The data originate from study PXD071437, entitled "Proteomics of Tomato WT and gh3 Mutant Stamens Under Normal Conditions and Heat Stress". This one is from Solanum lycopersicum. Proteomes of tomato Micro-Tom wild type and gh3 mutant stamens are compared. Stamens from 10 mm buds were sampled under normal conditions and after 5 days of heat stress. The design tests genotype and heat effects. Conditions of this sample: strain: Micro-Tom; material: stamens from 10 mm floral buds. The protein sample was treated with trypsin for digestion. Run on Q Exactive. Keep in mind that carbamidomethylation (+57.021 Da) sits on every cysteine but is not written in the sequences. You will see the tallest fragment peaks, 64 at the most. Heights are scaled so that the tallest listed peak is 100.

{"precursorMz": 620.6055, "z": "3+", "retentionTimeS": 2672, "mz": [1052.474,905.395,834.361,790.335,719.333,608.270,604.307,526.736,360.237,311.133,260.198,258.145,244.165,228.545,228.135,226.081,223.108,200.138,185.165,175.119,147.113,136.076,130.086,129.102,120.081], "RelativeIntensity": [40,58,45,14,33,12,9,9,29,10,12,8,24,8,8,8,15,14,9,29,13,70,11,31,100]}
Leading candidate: QNSEVSYFADDEDGKR
Conf.: firm
Mods: none | Elemental formula: C77H114N22O32 | Bonds covered: 8 of 15 | From protein: RING-type domain-containing protein (LOC101266678, A0A3Q7ETD7) | Protein positions: 236-251 | Measured neutral mass: 1858.795 Da | Order not shown by the fragments: Q1-S6, E12-D13, G14-K15
Annotated peaks: y(1) = 175.119 | y(3) = 360.237 | y(5) = 604.307 | y(6) = 719.333 | y(7) = 834.361 | y(8) = 905.395 | y(9) = 1052.474 | y(9)^2 = 526.736 | y(10)^2 = 608.270 | b(2)-17 = 226.081 | b(7)-18 = 790.335 | imm F = 120.081 | imm Y = 136.076